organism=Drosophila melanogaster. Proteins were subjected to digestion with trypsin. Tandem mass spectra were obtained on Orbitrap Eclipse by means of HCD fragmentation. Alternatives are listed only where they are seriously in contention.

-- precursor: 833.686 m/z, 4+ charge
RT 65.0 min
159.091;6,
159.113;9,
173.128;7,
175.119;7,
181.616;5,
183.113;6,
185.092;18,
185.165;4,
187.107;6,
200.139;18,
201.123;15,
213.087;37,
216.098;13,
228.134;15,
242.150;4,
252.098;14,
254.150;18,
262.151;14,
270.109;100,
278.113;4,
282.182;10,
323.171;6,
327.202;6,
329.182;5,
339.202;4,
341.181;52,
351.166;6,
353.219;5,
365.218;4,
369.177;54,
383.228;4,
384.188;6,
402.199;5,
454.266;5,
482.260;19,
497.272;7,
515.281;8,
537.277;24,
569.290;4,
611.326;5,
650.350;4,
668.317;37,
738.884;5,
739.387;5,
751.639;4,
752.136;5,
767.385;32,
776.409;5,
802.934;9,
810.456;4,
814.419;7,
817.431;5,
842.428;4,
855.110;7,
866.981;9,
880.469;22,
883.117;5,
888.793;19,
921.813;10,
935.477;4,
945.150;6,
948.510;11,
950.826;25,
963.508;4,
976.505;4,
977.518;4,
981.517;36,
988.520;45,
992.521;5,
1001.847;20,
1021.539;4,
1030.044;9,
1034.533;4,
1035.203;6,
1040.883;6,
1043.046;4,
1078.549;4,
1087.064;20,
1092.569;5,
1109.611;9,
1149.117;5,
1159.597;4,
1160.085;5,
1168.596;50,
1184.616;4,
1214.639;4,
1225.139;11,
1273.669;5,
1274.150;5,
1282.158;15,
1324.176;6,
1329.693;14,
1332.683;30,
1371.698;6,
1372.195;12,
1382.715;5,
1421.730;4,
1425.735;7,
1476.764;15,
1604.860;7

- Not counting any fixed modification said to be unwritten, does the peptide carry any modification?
  No reportable modification.

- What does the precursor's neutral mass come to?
  Result 3330.715 Da; calc: (m/z − 1.00728) × 4.

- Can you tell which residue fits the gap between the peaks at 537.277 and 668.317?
  Between the peaks lies a gap of 131.040, matching methionine (M), for which the residue mass is 131.040.

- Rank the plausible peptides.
  DPGVISVTNIYNYYKKFGYKTLVMGASFR
Confidence in the match: 99%

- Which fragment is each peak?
  159.113 int. SV-CO; 173.128 int. IS-CO; 175.119 y1; 183.113 int. IS-H2O; 185.092 a2; 187.107 int. SV; 200.139 int. NI-CO; 201.123 int. IS; 213.087 b2; 216.098 int. TN; 228.134 int. NI; 252.098 b3-H2O; 254.150 int. PGV; 270.109 b3; 278.113 int. YN; 329.182 int. TNI; 341.181 a4; 351.166 b4-H2O; 369.177 b4; 402.199 int. SVTN; 454.266 a5; 482.260 b5; 537.277 y5; 569.290 b6; 650.350 b7-H2O; 668.317 y6; 738.884 y13²⁺; 739.387 y13²⁺ iso1; 767.385 y7; 802.934 y14²⁺; 855.110 y21³⁺; 866.981 y15²⁺; 880.469 y8; 921.813 y23³⁺; 948.510 y16²⁺; 950.826 y24³⁺; 963.508 y9-H2O; 981.517 y9; 988.520 y25³⁺; 1021.539 y26³⁺; 1030.044 y17²⁺; 1078.549 y18-NH3²⁺; 1087.064 y18²⁺; 1109.611 y10; 1159.597 b11; 1160.085 y19-NH3²⁺; 1168.596 y19²⁺; 1225.139 y20²⁺; 1282.158 y21²⁺; 1329.693 y12; 1425.735 y24²⁺; 1476.764 y13; 1604.860 y14